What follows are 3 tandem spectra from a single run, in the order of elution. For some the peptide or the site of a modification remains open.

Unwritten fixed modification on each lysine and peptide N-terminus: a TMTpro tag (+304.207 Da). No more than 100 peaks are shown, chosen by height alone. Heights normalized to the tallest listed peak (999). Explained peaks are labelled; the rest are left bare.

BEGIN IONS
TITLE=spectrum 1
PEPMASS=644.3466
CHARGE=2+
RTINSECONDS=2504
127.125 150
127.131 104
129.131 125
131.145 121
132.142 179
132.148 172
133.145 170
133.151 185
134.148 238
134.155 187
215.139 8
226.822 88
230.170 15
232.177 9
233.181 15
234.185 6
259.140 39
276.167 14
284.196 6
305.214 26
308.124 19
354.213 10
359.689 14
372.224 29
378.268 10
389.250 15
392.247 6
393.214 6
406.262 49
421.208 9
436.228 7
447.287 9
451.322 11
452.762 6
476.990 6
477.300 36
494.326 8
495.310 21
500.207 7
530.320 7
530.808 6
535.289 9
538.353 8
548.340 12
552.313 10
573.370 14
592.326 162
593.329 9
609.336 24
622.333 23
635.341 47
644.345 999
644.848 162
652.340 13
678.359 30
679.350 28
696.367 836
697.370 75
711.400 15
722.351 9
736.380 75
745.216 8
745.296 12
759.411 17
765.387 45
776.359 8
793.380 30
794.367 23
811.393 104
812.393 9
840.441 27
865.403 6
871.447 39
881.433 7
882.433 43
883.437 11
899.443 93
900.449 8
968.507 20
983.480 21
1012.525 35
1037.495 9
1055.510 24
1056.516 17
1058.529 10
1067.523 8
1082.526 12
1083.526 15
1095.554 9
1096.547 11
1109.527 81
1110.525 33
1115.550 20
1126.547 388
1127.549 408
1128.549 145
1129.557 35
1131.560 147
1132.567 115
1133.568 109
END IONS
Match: unidentified
Observed mass: 1286.679 Da

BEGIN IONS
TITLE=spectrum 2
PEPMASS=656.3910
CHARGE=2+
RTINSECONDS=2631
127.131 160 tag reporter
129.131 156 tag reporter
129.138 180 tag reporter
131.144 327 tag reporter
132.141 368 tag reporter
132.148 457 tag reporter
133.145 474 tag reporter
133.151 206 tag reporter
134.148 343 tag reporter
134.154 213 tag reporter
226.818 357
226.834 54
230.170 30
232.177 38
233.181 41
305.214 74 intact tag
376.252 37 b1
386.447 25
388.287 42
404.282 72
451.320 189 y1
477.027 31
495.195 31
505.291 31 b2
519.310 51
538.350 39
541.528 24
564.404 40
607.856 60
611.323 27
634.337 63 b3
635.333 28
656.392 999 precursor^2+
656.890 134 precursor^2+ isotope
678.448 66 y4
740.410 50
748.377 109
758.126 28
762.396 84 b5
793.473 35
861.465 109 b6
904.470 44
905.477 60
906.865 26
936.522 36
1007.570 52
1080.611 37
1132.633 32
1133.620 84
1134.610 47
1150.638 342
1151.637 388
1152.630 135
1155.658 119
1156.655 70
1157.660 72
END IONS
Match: AEEAGVK
Certainty: 0.60
Observed mass: 1310.767 Da

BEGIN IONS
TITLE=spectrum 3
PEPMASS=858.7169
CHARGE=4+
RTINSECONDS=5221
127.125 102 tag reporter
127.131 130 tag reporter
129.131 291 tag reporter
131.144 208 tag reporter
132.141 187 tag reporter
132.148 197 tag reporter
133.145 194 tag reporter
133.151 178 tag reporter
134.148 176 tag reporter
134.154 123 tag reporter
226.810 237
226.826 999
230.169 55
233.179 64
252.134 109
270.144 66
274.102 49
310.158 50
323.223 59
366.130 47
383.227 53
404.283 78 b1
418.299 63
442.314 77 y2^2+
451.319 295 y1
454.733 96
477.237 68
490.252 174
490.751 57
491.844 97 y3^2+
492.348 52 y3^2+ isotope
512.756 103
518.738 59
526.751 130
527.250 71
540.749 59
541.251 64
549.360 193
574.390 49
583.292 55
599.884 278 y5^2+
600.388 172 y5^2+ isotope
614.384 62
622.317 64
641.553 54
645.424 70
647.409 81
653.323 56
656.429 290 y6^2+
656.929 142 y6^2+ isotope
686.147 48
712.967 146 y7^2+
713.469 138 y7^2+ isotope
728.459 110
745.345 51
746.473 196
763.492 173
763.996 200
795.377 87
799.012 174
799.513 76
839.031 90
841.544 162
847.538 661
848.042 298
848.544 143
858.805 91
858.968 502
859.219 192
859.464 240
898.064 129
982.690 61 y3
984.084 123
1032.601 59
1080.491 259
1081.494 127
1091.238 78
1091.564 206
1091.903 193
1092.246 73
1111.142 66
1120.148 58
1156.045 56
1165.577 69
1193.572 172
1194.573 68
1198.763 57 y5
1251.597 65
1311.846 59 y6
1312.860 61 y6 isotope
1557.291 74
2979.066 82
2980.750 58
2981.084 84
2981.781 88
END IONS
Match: VSGGSYEYFEGMGLPELISEVKK
Certainty: 0.90
Chemical formula: C138[13C]21H250N28[15N]6O46S; Calculated mass: 3430.8516 Da; Backbone bonds with an ion: 7 of 22; Observed mass: 3430.838 Da

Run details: enzyme=trypsin. For these measurements the instrument was Orbitrap Fusion Lumos.